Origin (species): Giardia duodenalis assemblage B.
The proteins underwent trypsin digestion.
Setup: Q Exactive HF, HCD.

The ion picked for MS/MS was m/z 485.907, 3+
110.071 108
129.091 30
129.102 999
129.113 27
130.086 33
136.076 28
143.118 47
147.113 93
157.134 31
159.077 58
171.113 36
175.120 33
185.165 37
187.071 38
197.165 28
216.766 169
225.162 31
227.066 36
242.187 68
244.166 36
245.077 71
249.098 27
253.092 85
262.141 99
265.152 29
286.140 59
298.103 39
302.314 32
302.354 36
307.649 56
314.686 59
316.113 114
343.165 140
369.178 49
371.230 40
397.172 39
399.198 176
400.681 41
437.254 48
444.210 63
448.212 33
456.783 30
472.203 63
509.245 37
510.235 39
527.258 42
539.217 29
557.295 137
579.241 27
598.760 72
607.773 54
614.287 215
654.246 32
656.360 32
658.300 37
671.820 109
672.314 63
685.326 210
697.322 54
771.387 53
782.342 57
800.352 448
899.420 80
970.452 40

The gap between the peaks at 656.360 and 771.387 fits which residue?
The distance between the peaks is 115.027, which fits the residue mass of aspartate (D), 115.027.

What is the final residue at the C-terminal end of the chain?
K (lysine).

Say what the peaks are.
- immonium H, 110.071
- y1-H2O, 129.102
- y1-NH3, 130.086
- int(AV-CO), 143.118
- y1, 147.113
- int(AS), 159.077
- int(AV), 171.113
- int(DA), 187.071
- b2-NH3, 225.162
- int(ED-H2O), 227.066
- b2, 242.187
- int(ED), 245.077
- int(HD), 253.092
- y2, 262.141
- int(DAV), 286.140
- int(EDA-H2O), 298.103
- y5++, 307.649
- int(EDA), 316.113
- y6++, 343.165
- b3, 371.230
- y3, 399.198
- y7++, 400.681
- int(KEDA), 444.210
- y12+++, 448.212
- y4-H2O, 509.245
- y4-NH3, 510.235
- y4, 527.258
- b5, 557.295
- y11-H2O++, 598.760
- y11++, 607.773
- y5, 614.287
- b6, 656.360
- y12++, 671.820
- y6, 685.326
- b7, 771.387
- y7-H2O, 782.342
- y7, 800.352
- y8, 899.420
- y9, 970.452

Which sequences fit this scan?
LKEDAVDASQHDK
Estimated probability: 0.99